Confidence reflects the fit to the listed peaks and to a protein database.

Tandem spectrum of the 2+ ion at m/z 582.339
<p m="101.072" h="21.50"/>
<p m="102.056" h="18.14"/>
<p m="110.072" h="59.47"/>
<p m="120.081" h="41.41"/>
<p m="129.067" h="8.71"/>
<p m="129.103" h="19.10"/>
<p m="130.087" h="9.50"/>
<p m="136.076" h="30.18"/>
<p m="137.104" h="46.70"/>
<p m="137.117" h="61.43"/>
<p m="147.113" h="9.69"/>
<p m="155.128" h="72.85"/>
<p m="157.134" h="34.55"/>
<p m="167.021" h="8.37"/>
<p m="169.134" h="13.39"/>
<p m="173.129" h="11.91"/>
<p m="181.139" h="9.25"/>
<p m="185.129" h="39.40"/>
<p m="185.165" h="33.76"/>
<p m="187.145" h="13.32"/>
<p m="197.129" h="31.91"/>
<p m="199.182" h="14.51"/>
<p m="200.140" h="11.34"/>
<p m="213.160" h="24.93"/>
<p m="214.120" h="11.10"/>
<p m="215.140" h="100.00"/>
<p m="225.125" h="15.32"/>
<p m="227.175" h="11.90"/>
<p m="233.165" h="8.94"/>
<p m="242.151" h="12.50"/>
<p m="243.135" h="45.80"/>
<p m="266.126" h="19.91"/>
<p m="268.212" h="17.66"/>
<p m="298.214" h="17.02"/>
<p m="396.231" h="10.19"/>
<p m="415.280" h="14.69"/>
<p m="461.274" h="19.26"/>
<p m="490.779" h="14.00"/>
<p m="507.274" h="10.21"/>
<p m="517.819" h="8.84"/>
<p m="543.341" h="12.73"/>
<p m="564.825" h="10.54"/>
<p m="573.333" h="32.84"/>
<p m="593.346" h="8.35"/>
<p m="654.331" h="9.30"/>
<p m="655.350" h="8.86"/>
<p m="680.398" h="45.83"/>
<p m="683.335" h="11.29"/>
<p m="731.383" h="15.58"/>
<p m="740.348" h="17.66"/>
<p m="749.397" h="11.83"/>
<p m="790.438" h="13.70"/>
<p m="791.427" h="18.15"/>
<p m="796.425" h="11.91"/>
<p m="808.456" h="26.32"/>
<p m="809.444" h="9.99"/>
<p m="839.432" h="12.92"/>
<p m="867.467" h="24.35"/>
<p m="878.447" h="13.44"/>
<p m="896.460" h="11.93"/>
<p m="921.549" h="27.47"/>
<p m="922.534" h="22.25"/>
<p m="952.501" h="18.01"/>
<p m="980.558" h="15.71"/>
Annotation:
Q immonium	101.072
a1	102.056
H immonium	110.072
F immonium	120.081
y1-18	137.117
y1	155.128
internal LL-28	199.182
a2	215.140
b2-18	225.125
internal LL	227.175
internal LQ	242.151
b2	243.135
internal QH	266.126
y2	268.212
y3	415.280
y7^2	461.274
y8^2	517.819
y4	543.341
precursor-18^2	573.333
y5	680.398
b6-18	731.383
b6	749.397
y6-17	791.427
y6	808.456
b7-18	878.447
b7	896.460
y7	921.549
Proposed sequence: ELLQHQFLK(+8) (99%)
Formula: C48[13C]6H86N12[15N]2O14
Calculated mass: 1162.6590 Da
Backbone bonds with an ion: 8 of 8
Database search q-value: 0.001
Neutral mass: 1162.663 Da
Order not shown by the fragments: none

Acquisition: Origin (species): Homo sapiens. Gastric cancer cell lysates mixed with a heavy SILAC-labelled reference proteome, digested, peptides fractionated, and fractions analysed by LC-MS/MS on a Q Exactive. Recorded for this sample: strain: SNU-16; material: cells; health: stomach cancer; fraction: fraction 6. Digestion: trypsin. The measurements used Q Exactive as the mass spectrometer and HCD for fragmentation.